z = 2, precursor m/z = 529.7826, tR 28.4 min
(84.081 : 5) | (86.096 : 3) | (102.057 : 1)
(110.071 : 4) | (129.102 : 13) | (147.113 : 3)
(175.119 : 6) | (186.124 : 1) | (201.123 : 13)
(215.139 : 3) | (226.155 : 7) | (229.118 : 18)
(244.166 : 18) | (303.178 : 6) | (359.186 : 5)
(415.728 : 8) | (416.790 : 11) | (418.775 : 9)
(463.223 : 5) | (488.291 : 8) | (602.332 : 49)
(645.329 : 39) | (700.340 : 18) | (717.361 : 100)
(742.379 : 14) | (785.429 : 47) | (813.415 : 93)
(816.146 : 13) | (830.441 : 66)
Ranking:
1. VEIDNGKQR - high, 99%
Modified residues: none
Calculated mass: 1057.5516 Da
Backbone bonds with an ion: 6 of 8
Organism: Mus musculus
Termini: one end was not made by the enzyme
Fragment matches: y6 at 717.361, y7-17 at 813.415, y7 at 830.441, y5 at 602.332, b2 at 229.118, y6-17 at 700.340, a2 at 201.123, y4 at 488.291, y7^2 at 415.728, y2 at 303.178, y1 at 175.119, y6^2 at 359.186, K-17 immonium at 84.081, L/I immonium at 86.096, internal-GK at 186.124

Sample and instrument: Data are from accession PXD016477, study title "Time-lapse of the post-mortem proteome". Organism of origin: Mus musculus. The sample: strain: CBB6F1; material: mandible (dentary); genotype: wild type; treatment: post-mortem at 21 °C; time: 24 h post-mortem. The proteins had been digested by trypsin. Instrument = Q Exactive.